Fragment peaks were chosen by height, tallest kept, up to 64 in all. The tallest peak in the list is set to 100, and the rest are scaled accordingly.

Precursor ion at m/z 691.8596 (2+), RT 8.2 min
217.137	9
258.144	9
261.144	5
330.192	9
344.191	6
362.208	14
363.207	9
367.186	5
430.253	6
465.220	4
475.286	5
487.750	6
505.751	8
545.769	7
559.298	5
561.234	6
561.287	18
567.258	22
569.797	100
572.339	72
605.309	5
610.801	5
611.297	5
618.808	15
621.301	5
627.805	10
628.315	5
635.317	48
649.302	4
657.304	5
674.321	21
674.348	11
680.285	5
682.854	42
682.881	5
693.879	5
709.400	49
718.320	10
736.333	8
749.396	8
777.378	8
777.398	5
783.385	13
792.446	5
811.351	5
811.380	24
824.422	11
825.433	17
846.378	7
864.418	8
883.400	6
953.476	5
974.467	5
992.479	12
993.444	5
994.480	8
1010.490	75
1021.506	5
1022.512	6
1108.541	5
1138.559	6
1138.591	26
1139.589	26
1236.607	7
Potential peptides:
* LMKGEDHPLSQK	0.65
* LMKGEDHPISQK	0.35
Matched peaks (first sequence):
569.797 → y10++
1010.490 → y9
572.339 → y5
709.400 → y6
635.317 → y11++
682.854 → p-H2O++
1139.589 → y10 13C
1138.591 → y10
811.380 → b7
674.321 → b6
561.287 → y10-NH3++
618.808 → b11++
362.208 → y3
783.385 → a7
992.479 → y9-H2O
824.422 → y7
217.137 → a2
258.144 → y2-NH3
505.751 → y9++
545.769 → b10-H2O++
1236.607 → b11
430.253 → b4
344.191 → y3-H2O
953.476 → y8
559.298 → b5
475.286 → y4
657.304 → b6-NH3
1021.506 → b9
1108.541 → b10

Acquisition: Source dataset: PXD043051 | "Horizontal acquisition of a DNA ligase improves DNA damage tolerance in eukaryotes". Source organism: Adineta vaga. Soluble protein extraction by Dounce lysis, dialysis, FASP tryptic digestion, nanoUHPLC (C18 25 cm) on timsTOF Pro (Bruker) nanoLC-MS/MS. The sample: material: whole animal soluble protein extract. Enzyme used for proteolysis: trypsin. Instrument = timsTOF Pro.